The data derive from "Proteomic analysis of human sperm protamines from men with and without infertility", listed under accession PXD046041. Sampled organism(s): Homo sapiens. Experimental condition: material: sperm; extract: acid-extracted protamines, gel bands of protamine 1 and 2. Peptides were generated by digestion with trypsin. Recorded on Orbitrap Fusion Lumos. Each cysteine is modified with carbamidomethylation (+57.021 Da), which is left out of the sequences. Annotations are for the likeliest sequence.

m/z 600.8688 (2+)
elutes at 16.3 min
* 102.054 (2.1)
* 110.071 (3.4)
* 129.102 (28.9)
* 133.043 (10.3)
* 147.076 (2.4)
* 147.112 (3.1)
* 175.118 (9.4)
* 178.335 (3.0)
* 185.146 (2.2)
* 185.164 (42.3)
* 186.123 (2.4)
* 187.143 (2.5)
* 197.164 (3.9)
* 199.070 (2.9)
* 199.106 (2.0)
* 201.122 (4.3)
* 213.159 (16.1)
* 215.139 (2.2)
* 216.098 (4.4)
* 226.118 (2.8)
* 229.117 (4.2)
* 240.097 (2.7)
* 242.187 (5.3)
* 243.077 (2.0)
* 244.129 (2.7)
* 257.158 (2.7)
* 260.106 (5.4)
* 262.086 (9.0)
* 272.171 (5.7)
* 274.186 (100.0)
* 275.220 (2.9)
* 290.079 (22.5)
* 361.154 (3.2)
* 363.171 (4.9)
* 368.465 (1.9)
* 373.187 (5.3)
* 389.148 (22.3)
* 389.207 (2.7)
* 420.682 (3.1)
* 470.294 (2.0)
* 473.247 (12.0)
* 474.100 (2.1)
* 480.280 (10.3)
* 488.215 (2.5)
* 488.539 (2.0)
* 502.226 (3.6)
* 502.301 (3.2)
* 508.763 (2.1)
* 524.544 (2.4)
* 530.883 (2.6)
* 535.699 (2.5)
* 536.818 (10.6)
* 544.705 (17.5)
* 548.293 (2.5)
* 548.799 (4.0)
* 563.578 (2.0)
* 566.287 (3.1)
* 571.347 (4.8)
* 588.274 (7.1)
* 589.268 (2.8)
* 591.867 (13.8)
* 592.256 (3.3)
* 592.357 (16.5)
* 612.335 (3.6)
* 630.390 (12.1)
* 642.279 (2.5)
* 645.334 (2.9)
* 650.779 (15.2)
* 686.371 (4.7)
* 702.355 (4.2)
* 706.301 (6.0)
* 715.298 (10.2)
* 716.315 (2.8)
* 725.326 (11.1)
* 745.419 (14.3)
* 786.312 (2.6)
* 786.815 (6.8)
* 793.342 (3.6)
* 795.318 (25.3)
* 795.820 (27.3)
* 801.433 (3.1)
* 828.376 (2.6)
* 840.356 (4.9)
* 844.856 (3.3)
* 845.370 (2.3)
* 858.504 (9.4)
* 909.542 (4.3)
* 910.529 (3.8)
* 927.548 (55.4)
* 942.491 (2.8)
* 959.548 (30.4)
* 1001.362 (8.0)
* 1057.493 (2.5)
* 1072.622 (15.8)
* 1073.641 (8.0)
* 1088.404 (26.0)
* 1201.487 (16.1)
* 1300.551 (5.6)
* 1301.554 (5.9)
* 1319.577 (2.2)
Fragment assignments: y1 at 175.118 | y2 at 274.186 | y3 at 389.207 | y4 at 502.301 | y5 at 630.390 | y6 at 745.419 | y7 at 858.504 | y8 at 959.548 | y8^2 at 480.280 | y9 at 1072.622 | y9^2 at 536.818 | b2 at 242.187 | b5 at 571.347 | b8 at 927.548 | y2-17 at 257.158 | b8-18 at 909.542 | b8-17 at 910.529 | prec-18^2 at 591.867 | prec-17^2 at 592.357 | internal LDKL at 470.294
Peptide matches:
- KLTLDKLDVR | 99%
Mods: none
Elemental formula: C53H97N15O16
Monoisotopic mass: 1199.7238 Da
Precursor mass error: -0.6 ppm
Bonds covered: 9 of 9
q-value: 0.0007
Observed mass: 1199.723 Da